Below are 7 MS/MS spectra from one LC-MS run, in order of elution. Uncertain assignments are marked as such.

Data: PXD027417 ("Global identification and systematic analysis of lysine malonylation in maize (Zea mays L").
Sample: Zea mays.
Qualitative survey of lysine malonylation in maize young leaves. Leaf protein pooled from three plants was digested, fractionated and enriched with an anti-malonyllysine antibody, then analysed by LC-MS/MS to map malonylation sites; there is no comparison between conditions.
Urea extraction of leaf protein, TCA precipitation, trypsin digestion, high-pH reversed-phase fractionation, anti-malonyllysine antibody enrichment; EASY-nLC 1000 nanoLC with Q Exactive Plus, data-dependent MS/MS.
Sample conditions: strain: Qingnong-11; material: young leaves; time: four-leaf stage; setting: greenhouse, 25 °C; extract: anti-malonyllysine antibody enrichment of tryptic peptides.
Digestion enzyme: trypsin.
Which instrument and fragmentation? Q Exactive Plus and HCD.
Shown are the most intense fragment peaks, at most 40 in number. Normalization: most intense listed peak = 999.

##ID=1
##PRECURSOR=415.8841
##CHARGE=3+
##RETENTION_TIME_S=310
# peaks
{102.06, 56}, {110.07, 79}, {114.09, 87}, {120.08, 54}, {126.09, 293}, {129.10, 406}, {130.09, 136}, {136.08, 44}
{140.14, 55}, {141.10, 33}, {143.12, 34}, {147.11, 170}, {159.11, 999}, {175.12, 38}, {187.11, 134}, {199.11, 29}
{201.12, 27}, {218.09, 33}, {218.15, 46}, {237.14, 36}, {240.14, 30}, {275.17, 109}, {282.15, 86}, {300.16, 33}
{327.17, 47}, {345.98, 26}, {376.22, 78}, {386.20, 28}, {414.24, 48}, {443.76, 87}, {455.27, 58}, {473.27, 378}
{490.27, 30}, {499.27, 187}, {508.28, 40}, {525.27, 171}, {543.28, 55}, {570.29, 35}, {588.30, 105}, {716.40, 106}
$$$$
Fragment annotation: y1 +K (147.11), y2 +A (218.15), y3 +G (275.17), y4 +T (376.22), y5 +P (473.27), y5(2+) (237.14), y6 +D (588.30), y7 +K (716.40), b2 +SV (187.11), y1-18 (129.10), y1-17 (130.09), y2-17 (201.12), y5-18 (455.27), y6-18 (570.29), a2 (159.11), int. PT (199.11), int. PTGA (327.17), imm E (102.06)
Call: SVEK[+86.0004]KDPTGAK (0.80); alternatively SVEKK[+86.0004]DPTGAK (0.15)
Too few site-determining ions to place the modification firmly.

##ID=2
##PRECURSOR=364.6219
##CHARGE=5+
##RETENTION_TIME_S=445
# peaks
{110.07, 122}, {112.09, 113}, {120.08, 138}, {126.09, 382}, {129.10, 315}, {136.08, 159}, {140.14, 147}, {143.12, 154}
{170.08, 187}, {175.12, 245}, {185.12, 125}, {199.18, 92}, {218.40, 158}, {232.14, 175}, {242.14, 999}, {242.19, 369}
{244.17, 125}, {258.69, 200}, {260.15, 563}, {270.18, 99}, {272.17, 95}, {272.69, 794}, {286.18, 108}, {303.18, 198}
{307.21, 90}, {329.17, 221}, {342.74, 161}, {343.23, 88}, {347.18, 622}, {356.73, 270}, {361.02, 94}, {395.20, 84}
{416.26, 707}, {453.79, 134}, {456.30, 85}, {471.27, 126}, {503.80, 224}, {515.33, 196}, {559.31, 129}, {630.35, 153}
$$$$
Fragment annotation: none made
Call: no peptide assigned

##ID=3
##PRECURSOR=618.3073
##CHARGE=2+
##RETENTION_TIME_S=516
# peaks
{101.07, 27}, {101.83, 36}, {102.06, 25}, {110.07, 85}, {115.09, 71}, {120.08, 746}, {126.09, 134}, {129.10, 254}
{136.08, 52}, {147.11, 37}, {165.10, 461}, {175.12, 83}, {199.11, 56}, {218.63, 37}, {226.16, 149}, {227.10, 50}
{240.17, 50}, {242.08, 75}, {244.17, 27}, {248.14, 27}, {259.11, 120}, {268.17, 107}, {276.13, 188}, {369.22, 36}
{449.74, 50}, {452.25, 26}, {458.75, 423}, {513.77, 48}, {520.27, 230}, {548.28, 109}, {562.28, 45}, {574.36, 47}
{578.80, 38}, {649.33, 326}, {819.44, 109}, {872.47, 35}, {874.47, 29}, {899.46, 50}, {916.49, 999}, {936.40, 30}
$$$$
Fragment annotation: y1 +R (175.12), y5 (548.28), y6 +T (649.33), b2 +FQ (276.13), b2-17 (259.11), a2 (248.14), imm Q (101.07), imm F (120.08)
Call: FQPK[+86.0004]TGTNTR (0.85); alternatively something else (0.15)
Formula: C52H82N16O19; Intensity explained: 29%; Cleavages seen: 4 of 9

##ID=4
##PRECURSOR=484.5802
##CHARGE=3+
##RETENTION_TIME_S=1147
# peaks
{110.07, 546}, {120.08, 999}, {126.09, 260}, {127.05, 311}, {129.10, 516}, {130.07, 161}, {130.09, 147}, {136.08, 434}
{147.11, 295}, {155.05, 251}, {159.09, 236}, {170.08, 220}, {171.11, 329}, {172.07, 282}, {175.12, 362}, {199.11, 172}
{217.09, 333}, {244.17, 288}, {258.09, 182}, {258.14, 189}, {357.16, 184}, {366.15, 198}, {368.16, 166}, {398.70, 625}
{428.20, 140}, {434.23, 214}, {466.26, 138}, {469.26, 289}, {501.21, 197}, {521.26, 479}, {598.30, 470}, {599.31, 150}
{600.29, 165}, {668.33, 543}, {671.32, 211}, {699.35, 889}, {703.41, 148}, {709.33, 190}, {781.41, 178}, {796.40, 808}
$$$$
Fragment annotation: y1 +K (147.11), y4 +SAE (434.23), y5 +S (521.26), y6 +F (668.33), y7 +L (781.41), b4 (501.21), b6 +VA (671.32), y1-18 (129.10), y1-17 (130.09), y2-18 (258.14), int. PC[+57.0215]V (357.16), int. PC[+57.0215]VA (428.20), imm F (120.08)
Call: DKPC[+57.0215]VALFSSAEK (0.99)
Formula: C63H102N16O21S; Intensity explained: 33%; Cleavages seen: 6 of 12

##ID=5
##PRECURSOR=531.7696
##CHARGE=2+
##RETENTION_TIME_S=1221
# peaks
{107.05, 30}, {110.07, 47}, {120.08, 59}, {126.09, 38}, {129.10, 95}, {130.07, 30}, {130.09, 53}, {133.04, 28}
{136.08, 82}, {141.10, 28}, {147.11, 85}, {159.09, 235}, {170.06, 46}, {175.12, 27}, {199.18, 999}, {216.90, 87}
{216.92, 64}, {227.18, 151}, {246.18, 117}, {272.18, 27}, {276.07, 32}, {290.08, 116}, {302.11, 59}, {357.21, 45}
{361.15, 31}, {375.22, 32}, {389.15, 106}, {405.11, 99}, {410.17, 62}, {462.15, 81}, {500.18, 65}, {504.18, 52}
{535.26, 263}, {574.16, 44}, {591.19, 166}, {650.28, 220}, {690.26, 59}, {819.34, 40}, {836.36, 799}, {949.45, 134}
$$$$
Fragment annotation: y1 +K (147.11), y2 +V (246.18), y3 +E (375.22), y4 +C[+57.0215] (535.26), y5 +D (650.28), y6 +W (836.36), y7 +I (949.45), b2 +II (227.18), y1-18 (129.10), y1-17 (130.09), y3-18 (357.21), y6-17 (819.34), y6-17(2+) (410.17), a2 (199.18), int. DC[+57.0215] (276.07), int. C[+57.0215]E (290.08), int. WD (302.11), int. C[+57.0215]EV (389.15), int. DC[+57.0215]E (405.11), int. WDC[+57.0215] (462.15), int. DC[+57.0215]EV (504.18), int. WDC[+57.0215]E (591.19), imm C(cam) (133.04), imm W (159.09)
Call: IIWDC[+57.0215]EVK (0.99)
Formula: C48H75N11O14S; Intensity explained: 84%; Cleavages seen: 7 of 7

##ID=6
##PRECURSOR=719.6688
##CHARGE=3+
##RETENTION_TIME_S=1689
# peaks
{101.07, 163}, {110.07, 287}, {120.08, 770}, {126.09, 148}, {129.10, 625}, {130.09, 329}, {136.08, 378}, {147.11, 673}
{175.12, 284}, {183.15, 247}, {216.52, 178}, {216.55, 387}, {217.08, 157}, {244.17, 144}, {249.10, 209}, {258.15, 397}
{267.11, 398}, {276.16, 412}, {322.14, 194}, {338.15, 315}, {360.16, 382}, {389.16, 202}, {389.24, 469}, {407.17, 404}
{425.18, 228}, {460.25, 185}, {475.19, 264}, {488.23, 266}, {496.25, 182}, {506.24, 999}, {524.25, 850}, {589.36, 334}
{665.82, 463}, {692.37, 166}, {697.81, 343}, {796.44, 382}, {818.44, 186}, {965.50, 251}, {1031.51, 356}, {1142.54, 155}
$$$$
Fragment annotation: none made
Call: no peptide assigned

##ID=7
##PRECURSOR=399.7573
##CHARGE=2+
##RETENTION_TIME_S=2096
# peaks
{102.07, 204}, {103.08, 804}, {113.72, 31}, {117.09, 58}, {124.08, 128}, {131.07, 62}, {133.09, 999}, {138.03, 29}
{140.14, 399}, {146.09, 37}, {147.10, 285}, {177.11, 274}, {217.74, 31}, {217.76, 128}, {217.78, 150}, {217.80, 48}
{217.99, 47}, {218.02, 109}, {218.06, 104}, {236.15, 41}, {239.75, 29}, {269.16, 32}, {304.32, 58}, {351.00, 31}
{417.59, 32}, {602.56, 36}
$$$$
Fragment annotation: none made
Call: no peptide assigned